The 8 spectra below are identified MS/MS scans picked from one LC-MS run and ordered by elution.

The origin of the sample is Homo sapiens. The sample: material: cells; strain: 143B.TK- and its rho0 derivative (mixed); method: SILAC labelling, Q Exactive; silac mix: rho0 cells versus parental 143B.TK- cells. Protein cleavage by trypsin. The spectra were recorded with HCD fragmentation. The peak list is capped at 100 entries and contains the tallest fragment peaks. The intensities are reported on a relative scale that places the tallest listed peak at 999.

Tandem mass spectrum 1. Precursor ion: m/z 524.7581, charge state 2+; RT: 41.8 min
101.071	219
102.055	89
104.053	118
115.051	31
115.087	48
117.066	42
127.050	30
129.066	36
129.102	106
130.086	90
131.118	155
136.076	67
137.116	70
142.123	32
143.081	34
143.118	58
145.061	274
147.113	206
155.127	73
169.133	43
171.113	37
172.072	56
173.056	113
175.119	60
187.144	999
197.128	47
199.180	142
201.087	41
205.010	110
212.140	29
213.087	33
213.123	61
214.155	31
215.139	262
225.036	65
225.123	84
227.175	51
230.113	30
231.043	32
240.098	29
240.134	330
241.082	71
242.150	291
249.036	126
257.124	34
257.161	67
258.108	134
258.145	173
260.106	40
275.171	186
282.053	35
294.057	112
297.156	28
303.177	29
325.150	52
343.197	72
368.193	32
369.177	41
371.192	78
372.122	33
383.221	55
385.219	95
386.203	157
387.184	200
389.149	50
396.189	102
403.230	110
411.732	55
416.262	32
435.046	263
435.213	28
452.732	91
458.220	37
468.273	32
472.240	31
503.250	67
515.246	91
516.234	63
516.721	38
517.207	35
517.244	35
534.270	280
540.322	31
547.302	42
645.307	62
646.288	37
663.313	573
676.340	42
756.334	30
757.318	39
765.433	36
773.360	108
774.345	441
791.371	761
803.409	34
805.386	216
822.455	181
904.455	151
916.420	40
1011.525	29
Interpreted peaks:
791.371 → y_6
663.313 → y_5
774.345 → b_6
240.134 → b_2-H2O
242.150 → internal-IQ
534.270 → y_4
145.061 → b_1
101.071 → imm. Q
147.113 → y_1
387.184 → y_6-H2O^2+
275.171 → y_2
258.145 → b_2
386.203 → b_3
904.455 → y_7
258.108 → internal-QE
104.053 → imm. M
403.230 → y_3
773.360 → y_6-H2O
129.102 → y_1-H2O
396.189 → y_6^2+
385.219 → y_3-H2O
452.732 → y_7^2+
515.246 → b_4
130.086 → y_1-NH3
102.055 → imm. E
371.192 → internal-IQE
257.161 → y_2-H2O
645.307 → y_5-H2O
389.149 → internal-QEM
117.066 → a_1
369.177 → b_3-NH3
260.106 → internal-MQ
757.318 → b_6-NH3
646.288 → b_5
517.207 → internal-QEMQ
517.244 → y_4-NH3
257.124 → internal-QQ
368.193 → b_3-H2O
214.155 → internal-IQ-CO
230.113 → internal-QE-CO
756.334 → b_6-H2O
240.098 → internal-QE-H2O
Sequences that fit:
1) (+43.01)-TIQEMQQK: 0.99
Bonds covered: 7 of 7; Precursor neutral mass: 1047.502 Da

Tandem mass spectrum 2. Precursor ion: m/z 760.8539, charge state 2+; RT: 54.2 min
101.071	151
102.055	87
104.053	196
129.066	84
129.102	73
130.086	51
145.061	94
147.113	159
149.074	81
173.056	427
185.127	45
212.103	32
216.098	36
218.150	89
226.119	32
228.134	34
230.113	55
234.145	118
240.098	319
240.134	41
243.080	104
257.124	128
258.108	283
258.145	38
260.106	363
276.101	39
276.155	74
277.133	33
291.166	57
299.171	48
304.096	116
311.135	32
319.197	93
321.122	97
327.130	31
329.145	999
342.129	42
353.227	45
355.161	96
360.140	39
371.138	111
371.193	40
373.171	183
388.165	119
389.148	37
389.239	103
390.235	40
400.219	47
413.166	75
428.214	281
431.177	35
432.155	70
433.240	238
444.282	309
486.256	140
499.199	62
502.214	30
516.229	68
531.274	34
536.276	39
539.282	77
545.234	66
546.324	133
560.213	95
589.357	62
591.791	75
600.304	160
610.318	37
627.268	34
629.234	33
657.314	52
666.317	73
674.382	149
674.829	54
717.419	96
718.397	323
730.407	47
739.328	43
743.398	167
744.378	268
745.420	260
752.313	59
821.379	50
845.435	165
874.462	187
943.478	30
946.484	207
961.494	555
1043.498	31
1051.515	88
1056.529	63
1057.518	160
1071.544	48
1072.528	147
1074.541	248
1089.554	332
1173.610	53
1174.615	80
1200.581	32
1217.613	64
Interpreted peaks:
329.145 → internal-EAQ
961.494 → y_9
173.056 → b_1
1089.554 → y_10
745.420 → y_7
433.240 → y_4
104.053 → imm. M
874.462 → y_8
600.304 → y_11-H2O^2+
147.113 → y_1
101.071 → imm. Q
674.382 → y_6
1072.528 → y_10-NH3
546.324 → y_5
388.165 → internal-MQQ
304.096 → b_2
560.213 → b_4
145.061 → a_1
319.197 → y_3
218.150 → y_2
102.055 → imm. E
666.317 → y_12-NH3^2+
129.102 → y_1-H2O
432.155 → b_3
1217.613 → y_11
674.829 → y_12^2+
130.086 → y_1-NH3
1071.544 → y_10-H2O
400.219 → internal-INTA
276.101 → a_2
536.276 → y_10-H2O^2+
629.234 → b_5-H2O
311.135 → internal-EAQ-H2O
1200.581 → y_11-NH3
943.478 → y_9-H2O
Sequences that fit:
1) (+43.01)-EMQQSEAQINTAK: 0.99
Bonds covered: 12 of 12; Precursor neutral mass: 1519.693 Da

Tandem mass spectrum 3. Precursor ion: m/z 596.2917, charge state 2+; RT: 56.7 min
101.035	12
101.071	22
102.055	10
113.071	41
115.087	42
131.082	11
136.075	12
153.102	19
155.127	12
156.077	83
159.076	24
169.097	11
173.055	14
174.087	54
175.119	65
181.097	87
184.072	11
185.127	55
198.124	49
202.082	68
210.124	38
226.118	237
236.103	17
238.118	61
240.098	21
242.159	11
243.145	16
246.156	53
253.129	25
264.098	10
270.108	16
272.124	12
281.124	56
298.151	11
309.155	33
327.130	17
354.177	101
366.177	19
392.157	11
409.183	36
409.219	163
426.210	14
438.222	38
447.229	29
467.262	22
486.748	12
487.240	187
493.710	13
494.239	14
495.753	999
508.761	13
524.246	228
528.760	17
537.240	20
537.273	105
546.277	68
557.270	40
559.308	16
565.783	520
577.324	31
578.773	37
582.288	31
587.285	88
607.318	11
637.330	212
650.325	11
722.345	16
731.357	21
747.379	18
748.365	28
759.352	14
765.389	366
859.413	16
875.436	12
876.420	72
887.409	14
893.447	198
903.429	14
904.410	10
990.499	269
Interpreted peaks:
495.753 → y_8^2+
765.389 → y_6
990.499 → y_8
226.118 → internal-PQ
524.246 → y_4
637.330 → y_5
893.447 → y_7
487.240 → y_8-NH3^2+
409.219 → y_3
537.273 → y_9-H2O^2+
354.177 → internal-PQQ
587.285 → parent-H2O^2+
876.420 → y_7-NH3
546.277 → y_9^2+
202.082 → b_2
175.119 → y_1
281.124 → b_3-H2O
174.087 → a_2
246.156 → y_2
198.124 → internal-PQ-CO
438.222 → y_7-H2O^2+
409.183 → b_4-H2O
582.288 → internal-PQQID
447.229 → y_7^2+
748.365 → y_6-NH3
467.262 → internal-PQQI
101.071 → imm. Q
537.240 → b_5-H2O
747.379 → y_6-H2O
136.075 → imm. Y
486.748 → y_8-H2O^2+
875.436 → y_7-H2O
101.035 → b_1
184.072 → b_2-H2O
650.325 → b_6-H2O
Sequences that fit:
1) (+43.01)-GTPQQIDYAR: 0.99
Bonds covered: 9 of 9; Precursor neutral mass: 1190.569 Da

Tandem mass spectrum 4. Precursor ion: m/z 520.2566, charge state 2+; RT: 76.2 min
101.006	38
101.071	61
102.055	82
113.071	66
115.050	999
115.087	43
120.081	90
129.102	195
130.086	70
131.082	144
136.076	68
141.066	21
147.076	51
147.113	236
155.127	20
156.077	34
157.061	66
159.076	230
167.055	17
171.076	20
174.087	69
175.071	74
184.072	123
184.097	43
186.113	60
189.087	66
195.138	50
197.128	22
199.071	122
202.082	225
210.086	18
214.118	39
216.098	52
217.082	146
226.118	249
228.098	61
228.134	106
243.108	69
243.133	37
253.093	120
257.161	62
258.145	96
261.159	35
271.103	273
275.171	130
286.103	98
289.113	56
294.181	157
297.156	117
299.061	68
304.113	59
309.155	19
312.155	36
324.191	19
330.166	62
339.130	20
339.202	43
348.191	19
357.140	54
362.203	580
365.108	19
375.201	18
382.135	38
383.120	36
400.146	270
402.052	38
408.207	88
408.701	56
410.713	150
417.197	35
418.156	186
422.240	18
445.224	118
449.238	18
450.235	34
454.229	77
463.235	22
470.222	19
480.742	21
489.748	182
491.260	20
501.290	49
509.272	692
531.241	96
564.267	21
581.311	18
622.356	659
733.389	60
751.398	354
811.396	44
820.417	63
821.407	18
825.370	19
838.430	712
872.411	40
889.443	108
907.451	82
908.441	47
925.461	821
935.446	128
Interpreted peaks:
115.050 → b_1
925.461 → y_8
838.430 → y_7
509.272 → y_4
622.356 → y_5
362.203 → y_3
751.398 → y_6
271.103 → b_3-H2O
400.146 → b_4-H2O
147.113 → y_1
202.082 → b_2
129.102 → y_1-H2O
418.156 → b_4
410.713 → y_7-H2O^2+
217.082 → internal-SE
275.171 → y_2
184.072 → b_2-H2O
199.071 → internal-SE-H2O
286.103 → internal-SSE-H2O
531.241 → b_5
258.145 → y_2-NH3
120.081 → imm. F
102.055 → imm. E
907.451 → y_8-H2O
454.229 → y_8-H2O^2+
175.071 → internal-SS
130.086 → y_1-NH3
174.087 → a_2
157.061 → internal-SS-H2O
189.087 → internal-SE-CO
820.417 → y_7-H2O
257.161 → y_2-H2O
330.166 → internal-SEL
101.071 → imm. Q
733.389 → y_6-H2O
304.113 → internal-SSE
289.113 → b_3
216.098 → internal-SQ
147.076 → internal-SS-CO
908.441 → y_8-NH3
243.133 → internal-EL
312.155 → internal-SEL-H2O
417.197 → internal-SSEL
261.159 → internal-LF
463.235 → y_8^2+
491.260 → y_4-H2O
348.191 → internal-LFS
821.407 → y_7-NH3
Sequences that fit:
1) (+43.01)-ASSELFSQK: 0.99
Bonds covered: 8 of 8; Precursor neutral mass: 1038.499 Da

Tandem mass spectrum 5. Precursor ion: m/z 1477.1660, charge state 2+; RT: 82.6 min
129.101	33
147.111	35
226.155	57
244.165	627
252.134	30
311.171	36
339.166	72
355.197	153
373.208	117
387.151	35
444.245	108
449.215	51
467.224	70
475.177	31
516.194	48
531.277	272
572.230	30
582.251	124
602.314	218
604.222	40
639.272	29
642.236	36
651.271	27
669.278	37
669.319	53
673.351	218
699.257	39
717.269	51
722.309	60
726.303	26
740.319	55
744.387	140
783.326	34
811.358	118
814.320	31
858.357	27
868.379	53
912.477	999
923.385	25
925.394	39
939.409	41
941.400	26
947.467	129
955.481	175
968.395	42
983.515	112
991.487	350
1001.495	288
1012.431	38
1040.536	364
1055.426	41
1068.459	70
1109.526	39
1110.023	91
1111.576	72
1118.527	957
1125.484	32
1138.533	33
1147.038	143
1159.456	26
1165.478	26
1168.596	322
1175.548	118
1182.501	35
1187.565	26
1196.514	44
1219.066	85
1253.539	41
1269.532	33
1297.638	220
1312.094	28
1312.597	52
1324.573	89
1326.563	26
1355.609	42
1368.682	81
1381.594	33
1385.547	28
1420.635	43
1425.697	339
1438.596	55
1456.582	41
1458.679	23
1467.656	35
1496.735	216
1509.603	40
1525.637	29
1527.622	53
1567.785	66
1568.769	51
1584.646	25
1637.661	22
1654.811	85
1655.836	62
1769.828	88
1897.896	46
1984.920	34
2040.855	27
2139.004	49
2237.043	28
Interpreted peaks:
912.477 → y_10
1118.527 → y_26^2+
244.165 → y_2
1040.536 → y_12
1425.697 → y_17
1168.596 → y_14
531.277 → y_5
1297.638 → y_15
602.314 → y_6
673.351 → y_7
1496.735 → y_18
355.197 → y_3-H2O
1147.038 → y_27^2+
744.387 → y_8
582.251 → internal-PPGSQD
1175.548 → y_28^2+
373.208 → y_3
983.515 → y_11
444.245 → y_4
1110.023 → y_26-NH3^2+
1769.828 → y_21
1654.811 → y_20
1219.066 → y_29^2+
1368.682 → y_16
1111.576 → y_13
339.166 → internal-PPGS
467.224 → internal-PPGSQ
226.155 → y_2-H2O
1312.597 → y_31^2+ 13C
2139.004 → y_25
1897.896 → y_22
1355.609 → y_32^2+
604.222 → b_6
1109.526 → y_26-H2O^2+
311.171 → internal-APAA
147.111 → y_1
1984.920 → y_23
129.101 → y_1-H2O
1138.533 → y_27-NH3^2+
252.134 → internal-GPP
572.230 → internal-PGSQDS
1312.094 → y_31^2+
Sequences that fit:
1) (+43.01)-AESGESGGPPGSQDSAAGAEGAGAPAAAASAEPK: 0.90
Bonds covered: 28 of 33; Precursor neutral mass: 2952.317 Da

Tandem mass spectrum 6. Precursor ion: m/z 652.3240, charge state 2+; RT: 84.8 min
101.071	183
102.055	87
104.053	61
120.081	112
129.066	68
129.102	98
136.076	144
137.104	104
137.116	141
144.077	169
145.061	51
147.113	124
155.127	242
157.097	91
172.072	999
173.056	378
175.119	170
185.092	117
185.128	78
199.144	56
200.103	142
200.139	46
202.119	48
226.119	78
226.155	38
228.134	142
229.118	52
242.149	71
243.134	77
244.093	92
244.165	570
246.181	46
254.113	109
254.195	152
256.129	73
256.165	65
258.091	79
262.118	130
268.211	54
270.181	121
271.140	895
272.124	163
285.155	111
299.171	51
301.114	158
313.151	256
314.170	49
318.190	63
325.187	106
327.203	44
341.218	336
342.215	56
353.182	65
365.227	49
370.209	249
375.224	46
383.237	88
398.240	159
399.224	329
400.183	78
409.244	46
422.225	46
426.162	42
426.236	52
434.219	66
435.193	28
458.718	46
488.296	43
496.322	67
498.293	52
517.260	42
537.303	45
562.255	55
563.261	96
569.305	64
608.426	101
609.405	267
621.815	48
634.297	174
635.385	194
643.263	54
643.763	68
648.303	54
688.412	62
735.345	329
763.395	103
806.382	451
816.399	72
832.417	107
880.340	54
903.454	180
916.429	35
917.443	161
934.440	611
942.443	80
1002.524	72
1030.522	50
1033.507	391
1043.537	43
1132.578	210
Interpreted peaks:
172.072 → b_1
271.140 → b_2
934.440 → y_8
806.382 → y_7
1033.507 → y_9
735.345 → y_6
370.209 → b_3
1132.578 → y_10
101.071 → imm. Q
634.297 → y_5
175.119 → y_1
144.077 → a_1
398.240 → internal-VVQA
254.113 → b_2-NH3
563.261 → y_4
102.055 → imm. E
434.219 → y_3
353.182 → b_3-NH3
569.305 → b_5
104.053 → imm. M
342.215 → a_3
299.171 → internal-VQA
458.718 → y_8-H2O^2+
327.203 → internal-VVQ
517.260 → y_9^2+
916.429 → y_8-H2O
Sequences that fit:
1) (+43.01)-QVVQATAEQMR: 0.99
Bonds covered: 9 of 10; Precursor neutral mass: 1302.633 Da

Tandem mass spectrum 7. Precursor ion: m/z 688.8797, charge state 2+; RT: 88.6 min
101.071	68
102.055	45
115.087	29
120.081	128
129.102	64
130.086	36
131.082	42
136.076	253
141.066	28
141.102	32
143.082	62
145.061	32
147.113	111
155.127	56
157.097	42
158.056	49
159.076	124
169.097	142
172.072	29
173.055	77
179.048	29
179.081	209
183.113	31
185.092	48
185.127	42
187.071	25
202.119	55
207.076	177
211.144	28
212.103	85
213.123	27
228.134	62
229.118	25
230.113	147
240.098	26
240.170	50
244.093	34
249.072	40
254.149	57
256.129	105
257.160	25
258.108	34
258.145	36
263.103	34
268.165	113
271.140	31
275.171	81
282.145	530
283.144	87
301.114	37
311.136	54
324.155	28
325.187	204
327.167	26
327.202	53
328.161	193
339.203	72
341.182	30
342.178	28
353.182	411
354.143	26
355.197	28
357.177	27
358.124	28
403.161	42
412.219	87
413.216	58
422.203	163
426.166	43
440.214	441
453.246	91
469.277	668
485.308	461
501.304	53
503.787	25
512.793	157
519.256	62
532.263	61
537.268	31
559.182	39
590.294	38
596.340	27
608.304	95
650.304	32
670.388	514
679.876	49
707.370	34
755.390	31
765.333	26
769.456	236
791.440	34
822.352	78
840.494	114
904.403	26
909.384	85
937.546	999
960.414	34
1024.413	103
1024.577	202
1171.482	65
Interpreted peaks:
937.546 → y_9
469.277 → y_9^2+
282.145 → b_3
670.388 → y_6
485.308 → y_4
440.214 → b_5
353.182 → b_4
769.456 → y_7
325.187 → a_4
1024.577 → y_10
422.203 → b_5-H2O
512.793 → y_10^2+
230.113 → internal-AAS
169.097 → internal-PA
159.076 → internal-AS
840.494 → y_8
268.165 → internal-PAV
147.113 → y_1
256.129 → internal-ASP
608.304 → b_7
453.246 → internal-PAVGQ
412.219 → a_5
212.103 → internal-AAS-H2O
275.171 → y_2
339.203 → internal-QPL
101.071 → imm. Q
129.102 → y_1-H2O
143.082 → internal-AA
519.256 → b_6-H2O
228.134 → internal-AVG
254.149 → a_3
679.876 → parent-H2O^2+
185.092 → internal-SP
131.082 → internal-AS-CO
157.097 → internal-VG
590.294 → b_7-H2O
130.086 → y_1-NH3
258.145 → y_2-NH3
707.370 → b_8
141.102 → internal-PA-CO
537.268 → b_6
183.113 → a_2
115.087 → internal-AA-CO
141.066 → internal-AS-H2O
355.197 → internal-SPAV
211.144 → internal-PL
596.340 → y_5-NH3
327.167 → internal-AASP
503.787 → y_10-H2O^2+
257.160 → y_2-H2O
Sequences that fit:
1) (-17.03)-QVAASPAVGQPLQK: 0.99
Bonds covered: 9 of 13; Precursor neutral mass: 1375.745 Da

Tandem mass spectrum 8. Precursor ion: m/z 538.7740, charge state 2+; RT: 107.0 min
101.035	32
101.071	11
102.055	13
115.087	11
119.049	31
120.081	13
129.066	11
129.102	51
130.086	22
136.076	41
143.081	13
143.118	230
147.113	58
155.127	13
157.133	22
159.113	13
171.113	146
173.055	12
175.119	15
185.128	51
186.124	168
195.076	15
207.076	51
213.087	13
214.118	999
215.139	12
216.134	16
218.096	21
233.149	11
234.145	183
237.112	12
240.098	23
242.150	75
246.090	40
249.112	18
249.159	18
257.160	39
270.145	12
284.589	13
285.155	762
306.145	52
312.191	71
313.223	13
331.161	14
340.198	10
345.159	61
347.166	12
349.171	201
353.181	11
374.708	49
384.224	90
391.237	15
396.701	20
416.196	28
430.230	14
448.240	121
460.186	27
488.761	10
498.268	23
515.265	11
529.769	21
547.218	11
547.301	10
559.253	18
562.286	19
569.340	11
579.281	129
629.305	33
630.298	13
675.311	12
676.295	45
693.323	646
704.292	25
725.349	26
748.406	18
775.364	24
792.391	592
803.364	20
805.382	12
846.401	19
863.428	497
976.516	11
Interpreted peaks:
214.118 → b_2
285.155 → b_3
693.323 → y_6
792.391 → y_7
863.428 → y_8
143.118 → internal-AV-CO
349.171 → y_3
234.145 → y_2
186.124 → a_2
171.113 → internal-AV
579.281 → y_5
448.240 → y_4
384.224 → b_4
345.159 → internal-VNM
147.113 → y_1
129.102 → y_1-H2O
185.128 → internal-LA
676.295 → y_6-NH3
246.090 → internal-NM
257.160 → a_3
629.305 → b_6
101.035 → b_1
416.196 → internal-AVNM
460.186 → internal-NMVD
775.364 → y_7-NH3
498.268 → b_5
157.133 → internal-LA-CO
130.086 → y_1-NH3
218.096 → internal-NM-CO
529.769 → parent-H2O^2+
396.701 → y_7^2+
846.401 → y_8-NH3
216.134 → y_2-H2O
430.230 → y_4-H2O
331.161 → y_3-H2O
347.166 → y_6^2+
675.311 → y_6-H2O
976.516 → y_9
488.761 → y_9^2+
Sequences that fit:
1) (+43.01)-GLAVNMVDSK: 0.99
Bonds covered: 9 of 9; Precursor neutral mass: 1075.533 Da